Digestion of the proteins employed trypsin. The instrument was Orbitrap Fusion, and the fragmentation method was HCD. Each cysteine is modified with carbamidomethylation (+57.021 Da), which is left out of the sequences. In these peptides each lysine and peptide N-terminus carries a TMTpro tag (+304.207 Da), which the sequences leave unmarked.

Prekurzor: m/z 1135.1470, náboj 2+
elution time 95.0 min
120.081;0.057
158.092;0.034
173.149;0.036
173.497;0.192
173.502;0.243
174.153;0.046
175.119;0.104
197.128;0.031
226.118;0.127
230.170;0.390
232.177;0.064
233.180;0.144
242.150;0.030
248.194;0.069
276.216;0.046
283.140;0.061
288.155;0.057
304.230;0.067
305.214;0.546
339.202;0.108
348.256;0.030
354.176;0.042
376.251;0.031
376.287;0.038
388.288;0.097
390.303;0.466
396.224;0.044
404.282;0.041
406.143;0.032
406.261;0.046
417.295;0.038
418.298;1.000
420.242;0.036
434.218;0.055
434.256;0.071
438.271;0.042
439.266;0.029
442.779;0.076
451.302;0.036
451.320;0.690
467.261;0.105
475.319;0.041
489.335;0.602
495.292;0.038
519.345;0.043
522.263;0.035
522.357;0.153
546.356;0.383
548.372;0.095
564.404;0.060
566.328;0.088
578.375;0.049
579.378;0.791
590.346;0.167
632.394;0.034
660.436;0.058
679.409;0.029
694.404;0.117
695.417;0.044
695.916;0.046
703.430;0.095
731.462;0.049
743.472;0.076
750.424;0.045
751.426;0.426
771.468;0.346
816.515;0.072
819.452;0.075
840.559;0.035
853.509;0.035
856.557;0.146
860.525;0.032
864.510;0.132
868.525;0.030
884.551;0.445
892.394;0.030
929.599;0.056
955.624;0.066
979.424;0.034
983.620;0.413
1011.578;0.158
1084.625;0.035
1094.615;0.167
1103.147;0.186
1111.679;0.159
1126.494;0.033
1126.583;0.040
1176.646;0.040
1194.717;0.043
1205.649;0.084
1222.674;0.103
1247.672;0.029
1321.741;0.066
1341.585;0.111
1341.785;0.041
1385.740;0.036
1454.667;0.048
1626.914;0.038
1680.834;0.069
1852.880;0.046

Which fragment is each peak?
y1	451.320
y2	522.357
y3	579.378
y4	694.404
y5	751.426
y6	864.510
y7	1011.578
y10	1385.740
b1	418.298
b2	489.335
b3	546.356
b5	771.468
b6	884.551
b7	983.620
b8	1111.679
y8-64	1094.615
y9-64	1222.674
y10-64	1321.741
b9-64	1194.717
b10-64	1341.785
b13-64	1626.914
a1	390.303
a5	743.472
a6	856.557
a7	955.624
parent-64^2	1103.147
PQ internal	226.118
QL internal	242.150
GPQ internal	283.140
PQL internal	339.202
AGPQ internal	354.176
GPQL internal	396.224
PQLV internal	438.271
PQLVQ internal	566.328
immonium F	120.081
cleaved tag	305.214

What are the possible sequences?
LAGPQLVQM[Oxidation]FIGDGAK (0.99)

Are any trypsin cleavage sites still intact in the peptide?
No site was missed.

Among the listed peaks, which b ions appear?
b1, b2, b3, b5, b6, b7 and b8.

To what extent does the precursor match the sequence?
The expected m/z is 1135.1471, making the error -0.1 ppm.

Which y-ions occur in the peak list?
y1, y2, y3, y4, y5, y6, y7 and y10.